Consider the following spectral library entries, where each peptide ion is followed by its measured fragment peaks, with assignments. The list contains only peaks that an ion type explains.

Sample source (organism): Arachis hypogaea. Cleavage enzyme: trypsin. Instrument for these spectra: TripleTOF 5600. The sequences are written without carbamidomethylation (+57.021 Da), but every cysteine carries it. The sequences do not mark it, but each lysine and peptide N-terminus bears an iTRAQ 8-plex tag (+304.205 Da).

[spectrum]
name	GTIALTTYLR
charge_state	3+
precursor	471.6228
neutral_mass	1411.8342
136.074;55.0% = immonium Y
158.091;14.8% = y1-NH3
175.117;46.4% = y1
197.128;6.4% = internal-TI-H2O
203.102;5.8% = internal-TT
215.138;4.3% = internal-TI
237.122;20.9% = internal-TY-CO
249.159;17.2% = internal-YL-CO
265.120;10.5% = internal-TY
271.176;22.4% = y2-NH3
277.155;7.0% = internal-YL
288.202;12.3% = y2
348.158;10.6% = internal-TTY-H2O
362.233;73.2% = b1
366.164;4.6% = internal-TTY
434.242;10.7% = y3-NH3
435.286;31.0% = a2
445.271;75.1% = b2-H2O
451.269;28.2% = y3
463.282;100.0% = b2
548.372;22.1% = a3
552.317;46.8% = y4
558.358;12.3% = b3-H2O
576.367;64.3% = b3
619.411;6.1% = a4
647.404;42.8% = b4
653.365;74.9% = y5
760.491;4.0% = b5
766.453;36.7% = y6
819.476;10.5% = y7-H2O
837.492;27.7% = y7
Conf.: 99%

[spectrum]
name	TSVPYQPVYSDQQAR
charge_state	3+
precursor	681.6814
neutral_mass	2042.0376
136.074;51.9% = immonium Y
175.120;26.8% = y1
197.128;19.4% = internal-VP
223.107;7.8% = internal-YS-CO
233.128;56.8% = internal-PY-CO
251.104;8.6% = internal-YS
261.124;29.7% = internal-PY
374.219;7.4% = y3
389.184;34.2% = internal-PYQ
406.254;19.8% = b1
485.256;8.5% = y4-NH3
493.290;78.5% = b2
502.268;46.2% = y4
562.248;9.5% = internal-PVYSD
564.371;28.9% = a3
574.358;53.9% = b3-H2O
592.362;100.0% = b3
617.304;7.7% = y5
689.411;9.8% = b4
704.332;51.4% = y6
850.382;7.6% = y7-NH3
867.403;69.7% = y7
966.472;14.4% = y8
980.545;20.7% = b6
1045.511;10.8% = y9-H2O
1063.510;81.5% = y9
Conf.: 99%

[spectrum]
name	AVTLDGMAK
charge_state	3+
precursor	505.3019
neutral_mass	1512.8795
104.051;9.8% = immonium M
376.247;47.6% = b1
447.330;5.8% = a2
451.317;100.0% = y1
475.317;32.0% = b2
522.350;25.7% = y2
558.361;12.9% = b3-H2O
576.370;11.7% = b3
861.507;17.7% = b6
Conf.: 99%